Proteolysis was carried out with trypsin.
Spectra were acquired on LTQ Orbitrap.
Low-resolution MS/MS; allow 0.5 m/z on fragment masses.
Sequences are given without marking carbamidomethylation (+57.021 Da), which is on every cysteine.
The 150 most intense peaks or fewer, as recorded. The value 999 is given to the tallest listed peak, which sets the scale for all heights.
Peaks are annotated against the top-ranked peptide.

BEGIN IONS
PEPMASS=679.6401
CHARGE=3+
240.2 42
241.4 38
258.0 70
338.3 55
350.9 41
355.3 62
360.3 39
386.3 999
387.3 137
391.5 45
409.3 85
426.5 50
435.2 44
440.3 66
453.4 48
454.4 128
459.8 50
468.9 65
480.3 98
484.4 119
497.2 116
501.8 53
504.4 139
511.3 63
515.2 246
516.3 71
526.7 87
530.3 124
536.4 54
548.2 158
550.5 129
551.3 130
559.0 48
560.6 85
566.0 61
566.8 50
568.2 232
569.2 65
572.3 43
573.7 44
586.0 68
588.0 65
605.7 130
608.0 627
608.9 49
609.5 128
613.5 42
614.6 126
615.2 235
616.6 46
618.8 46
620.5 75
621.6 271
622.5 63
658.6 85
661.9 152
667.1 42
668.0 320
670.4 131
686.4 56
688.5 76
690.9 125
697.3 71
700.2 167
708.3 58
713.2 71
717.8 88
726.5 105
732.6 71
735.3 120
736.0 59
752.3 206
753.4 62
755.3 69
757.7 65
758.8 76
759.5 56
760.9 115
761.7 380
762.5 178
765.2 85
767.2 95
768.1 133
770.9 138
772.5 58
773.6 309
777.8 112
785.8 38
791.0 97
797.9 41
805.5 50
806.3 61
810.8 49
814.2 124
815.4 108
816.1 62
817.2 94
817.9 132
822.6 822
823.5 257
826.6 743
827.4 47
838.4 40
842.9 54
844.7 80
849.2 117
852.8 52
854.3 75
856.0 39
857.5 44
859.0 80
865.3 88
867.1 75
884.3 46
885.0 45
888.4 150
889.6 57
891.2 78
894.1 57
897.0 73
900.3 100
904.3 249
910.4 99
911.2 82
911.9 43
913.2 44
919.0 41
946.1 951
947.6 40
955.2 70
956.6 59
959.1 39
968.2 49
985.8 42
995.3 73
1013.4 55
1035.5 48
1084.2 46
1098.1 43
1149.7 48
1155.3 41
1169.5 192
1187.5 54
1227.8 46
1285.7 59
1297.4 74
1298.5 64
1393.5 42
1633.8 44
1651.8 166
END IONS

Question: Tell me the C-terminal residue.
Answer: The residue is lysine (K).

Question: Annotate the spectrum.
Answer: 386.3 is y4, 946.1 is b18++, 826.6 is b15++, 761.7 is b14++, 773.6 is y7, 515.2 is y5, 568.2 is b6, 752.3 is b8, 700.2 is y12++, 1651.8 is b15, 888.4 is y8, 770.9 is y14++, 387.3 is y4 isotope, 551.3 is b6-NH3, 690.9 is y12-H2O++, 735.3 is y13++, 497.2 is b5 or y5-H2O, 777.8 is b15-H3PO4++, 726.5 is y13-H2O++, 910.4 is b17++, 480.3 is b5-NH3, 526.7 is b11-H3PO4++, 409.3 is b4-NH3, 516.3 is y5 isotope, 569.2 is b6 isotope, 753.4 is b8 isotope, 355.3 is b3, 806.3 is y15++, 889.6 is y8 isotope, 686.4 is y13-H3PO4++, 338.3 is b3-NH3, 1187.5 is y11-H3PO4, 1149.7 is b11, 1393.5 is b13

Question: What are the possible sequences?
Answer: QLLAAAALDS[Phospho]DDEEEPAAK - high

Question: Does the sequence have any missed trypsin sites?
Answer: It has none.

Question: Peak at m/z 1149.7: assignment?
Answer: The ion at m/z 1149.7 is b11, corresponding to the first 11 residues (QLLAAAALDSD), charge 1+.

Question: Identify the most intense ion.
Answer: At m/z 386.3: y4, corresponding to the last 4 residues (PAAK), charge 1+.

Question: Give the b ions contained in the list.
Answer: b3, b6, b8, b11, b13, b14, b15, b17 and b18.